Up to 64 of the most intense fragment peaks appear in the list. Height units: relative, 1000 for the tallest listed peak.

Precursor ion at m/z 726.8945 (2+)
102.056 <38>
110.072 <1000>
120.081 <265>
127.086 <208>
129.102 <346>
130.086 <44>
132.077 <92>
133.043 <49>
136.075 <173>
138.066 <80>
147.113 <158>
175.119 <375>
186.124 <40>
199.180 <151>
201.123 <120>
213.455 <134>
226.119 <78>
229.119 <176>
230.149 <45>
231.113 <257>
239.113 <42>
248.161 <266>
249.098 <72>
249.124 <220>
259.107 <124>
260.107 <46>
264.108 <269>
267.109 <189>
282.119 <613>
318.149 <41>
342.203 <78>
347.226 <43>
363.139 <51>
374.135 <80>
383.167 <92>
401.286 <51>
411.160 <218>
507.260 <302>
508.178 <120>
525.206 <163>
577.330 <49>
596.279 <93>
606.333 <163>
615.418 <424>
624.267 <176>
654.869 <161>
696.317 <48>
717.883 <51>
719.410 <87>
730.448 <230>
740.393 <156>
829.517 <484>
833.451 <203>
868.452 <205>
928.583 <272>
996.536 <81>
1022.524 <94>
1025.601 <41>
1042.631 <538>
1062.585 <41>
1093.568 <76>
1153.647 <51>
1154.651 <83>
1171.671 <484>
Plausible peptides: {"SGHENVVDTLLIR": 0.99}
Modified residues: none
Calculated mass: 1451.7732 Da
Precursor error: +0.8 ppm
Intensity explained: 57%
Bond coverage: 9 of 12
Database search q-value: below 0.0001
Protein's organism: Dreissena polymorpha
Measured neutral mass: 1451.774 Da
Peak annotations:
102.06  immonium E
110.07  immonium H
175.12  y1
239.11  int. HE-CO
249.10  int. HE-H2O
264.11  b3-H2O
267.11  int. HE
282.12  b3
383.17  a4
401.29  y3
411.16  b4
508.18  b5-NH3
525.21  b5
577.33  y10-H2O²⁺
596.28  a6
615.42  y5
624.27  b6
654.87  y11²⁺
717.88  p-H2O²⁺
730.45  y6
829.52  y7
928.58  y8
1025.60  y9-NH3
1042.63  y9
1153.65  y10-H2O
1154.65  y10-NH3
1171.67  y10

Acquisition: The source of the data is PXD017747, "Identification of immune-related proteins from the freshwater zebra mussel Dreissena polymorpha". The sample is from Dreissena polymorpha. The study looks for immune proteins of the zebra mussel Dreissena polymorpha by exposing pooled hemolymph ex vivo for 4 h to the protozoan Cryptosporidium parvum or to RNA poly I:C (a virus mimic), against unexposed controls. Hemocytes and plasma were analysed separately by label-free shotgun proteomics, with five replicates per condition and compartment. Protease: trypsin. Spectrometer: Q Exactive HF.